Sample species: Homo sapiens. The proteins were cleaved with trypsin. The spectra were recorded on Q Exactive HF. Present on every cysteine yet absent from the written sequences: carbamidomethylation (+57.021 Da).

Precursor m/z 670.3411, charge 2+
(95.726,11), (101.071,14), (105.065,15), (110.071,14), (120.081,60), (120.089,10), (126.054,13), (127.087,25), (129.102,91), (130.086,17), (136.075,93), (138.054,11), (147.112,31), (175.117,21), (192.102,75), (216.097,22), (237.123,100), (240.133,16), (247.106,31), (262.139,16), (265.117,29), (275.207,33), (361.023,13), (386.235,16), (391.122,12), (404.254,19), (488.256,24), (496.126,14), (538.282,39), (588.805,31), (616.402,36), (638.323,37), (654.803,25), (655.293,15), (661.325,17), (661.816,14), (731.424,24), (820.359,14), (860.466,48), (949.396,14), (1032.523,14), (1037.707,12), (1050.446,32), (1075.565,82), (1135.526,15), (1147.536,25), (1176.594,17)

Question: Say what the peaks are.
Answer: y1 = 147.112 | y2 = 275.207 | y3 = 404.254 | y5 = 616.402 | y6 = 731.424 | y7 = 860.466 | y9 = 1075.565 | y9^2 = 538.282 | y10 = 1176.594 | y10^2 = 588.805 | b2 = 265.117 | y1-H2O = 129.102 | y1-NH3 = 130.086 | y3-H2O = 386.235 | b2-H2O = 247.106 | a2 = 237.123 | precursor-H2O^2 = 661.325 | precursor-NH3^2 = 661.816 | int SQ = 216.097 | immonium Q = 101.071 | immonium Y = 136.075

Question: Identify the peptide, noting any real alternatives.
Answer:
  YTSQEDLVEKK | 0.99